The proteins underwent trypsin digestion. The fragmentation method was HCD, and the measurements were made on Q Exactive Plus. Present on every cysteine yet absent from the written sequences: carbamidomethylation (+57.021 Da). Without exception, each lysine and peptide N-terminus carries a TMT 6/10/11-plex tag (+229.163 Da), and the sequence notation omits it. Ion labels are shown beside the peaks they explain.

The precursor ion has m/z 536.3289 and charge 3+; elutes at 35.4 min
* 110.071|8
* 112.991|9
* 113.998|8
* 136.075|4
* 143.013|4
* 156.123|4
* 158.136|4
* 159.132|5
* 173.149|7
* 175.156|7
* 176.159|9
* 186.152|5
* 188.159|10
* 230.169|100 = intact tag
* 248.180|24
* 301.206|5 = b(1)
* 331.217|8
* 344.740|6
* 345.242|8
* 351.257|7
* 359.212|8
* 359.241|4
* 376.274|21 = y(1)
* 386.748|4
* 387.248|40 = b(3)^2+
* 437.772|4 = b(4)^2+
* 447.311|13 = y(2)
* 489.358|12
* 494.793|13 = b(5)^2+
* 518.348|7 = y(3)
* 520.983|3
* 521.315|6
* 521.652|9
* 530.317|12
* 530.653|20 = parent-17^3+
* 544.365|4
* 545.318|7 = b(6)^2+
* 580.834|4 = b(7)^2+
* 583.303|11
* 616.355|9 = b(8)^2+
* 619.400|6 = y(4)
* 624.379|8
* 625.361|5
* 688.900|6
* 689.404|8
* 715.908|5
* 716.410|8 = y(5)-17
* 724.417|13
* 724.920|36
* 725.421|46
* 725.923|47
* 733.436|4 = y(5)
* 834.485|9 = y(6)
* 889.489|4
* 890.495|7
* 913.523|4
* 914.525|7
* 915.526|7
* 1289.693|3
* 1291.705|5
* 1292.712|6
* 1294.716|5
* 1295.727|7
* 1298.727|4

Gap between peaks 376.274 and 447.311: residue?
Measured gap 71.037 versus residue mass 71.037: a match to alanine (A).

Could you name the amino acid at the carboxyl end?
That is lysine (K).

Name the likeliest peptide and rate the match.
AKDTNTAAK (secure, 99%)

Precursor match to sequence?
The expected m/z is 536.3292, making the error -0.6 ppm.

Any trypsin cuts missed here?
Uncut after K2; total 1.